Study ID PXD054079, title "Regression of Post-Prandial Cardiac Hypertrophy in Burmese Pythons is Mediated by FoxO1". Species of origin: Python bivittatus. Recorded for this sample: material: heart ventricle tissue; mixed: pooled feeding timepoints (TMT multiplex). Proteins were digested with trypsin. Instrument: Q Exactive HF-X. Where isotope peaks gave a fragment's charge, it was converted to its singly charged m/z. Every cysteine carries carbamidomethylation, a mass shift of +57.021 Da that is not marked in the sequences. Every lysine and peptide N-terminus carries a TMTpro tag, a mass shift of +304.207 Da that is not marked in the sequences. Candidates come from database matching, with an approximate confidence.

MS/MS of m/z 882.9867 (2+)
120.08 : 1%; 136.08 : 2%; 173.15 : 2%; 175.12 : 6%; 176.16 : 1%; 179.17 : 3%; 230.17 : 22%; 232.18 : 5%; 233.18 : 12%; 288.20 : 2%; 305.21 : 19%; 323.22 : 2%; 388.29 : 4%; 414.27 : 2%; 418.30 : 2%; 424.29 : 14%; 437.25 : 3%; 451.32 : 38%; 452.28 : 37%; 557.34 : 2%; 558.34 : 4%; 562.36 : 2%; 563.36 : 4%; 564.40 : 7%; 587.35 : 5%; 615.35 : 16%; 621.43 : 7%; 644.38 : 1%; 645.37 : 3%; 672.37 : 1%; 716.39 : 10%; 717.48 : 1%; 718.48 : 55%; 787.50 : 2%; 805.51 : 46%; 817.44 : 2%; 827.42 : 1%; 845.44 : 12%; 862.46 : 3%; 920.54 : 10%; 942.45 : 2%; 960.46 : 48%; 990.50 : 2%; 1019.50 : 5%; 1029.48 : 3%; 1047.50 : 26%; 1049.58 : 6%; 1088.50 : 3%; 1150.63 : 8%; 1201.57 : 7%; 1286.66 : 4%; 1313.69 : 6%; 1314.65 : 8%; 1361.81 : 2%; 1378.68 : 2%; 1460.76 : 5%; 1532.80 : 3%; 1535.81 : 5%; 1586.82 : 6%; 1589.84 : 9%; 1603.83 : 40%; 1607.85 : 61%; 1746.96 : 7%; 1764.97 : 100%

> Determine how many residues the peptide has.
Residues: 10.

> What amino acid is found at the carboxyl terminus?
Lysine (K).

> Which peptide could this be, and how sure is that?
FYTEDSPGLK (confidence 99%)

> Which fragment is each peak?
120.08 imm(F) | 136.08 imm(Y) | 305.21 cleaved tag | 424.29 a1 | 451.32 y1 | 452.28 b1 | 564.40 y2 | 587.35 a2 | 615.35 b2 | 621.43 y3 | 716.39 b3 | 718.48 y4 | 787.50 y5-H2O | 805.51 y5 | 817.44 a4 | 827.42 b4-H2O | 845.44 b4 | 920.54 y6 | 942.45 b5-H2O | 960.46 b5 | 1019.50 a6 | 1029.48 b6-H2O | 1047.50 b6 | 1049.58 y7 | 1150.63 y8 | 1201.57 b8 | 1286.66 a9 | 1313.69 y9 | 1314.65 b9 | 1764.97 prec

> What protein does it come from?
Protein transport protein Sec61 subunit beta (SEC61B, A0A9F2RAV3), residues 58 to 67.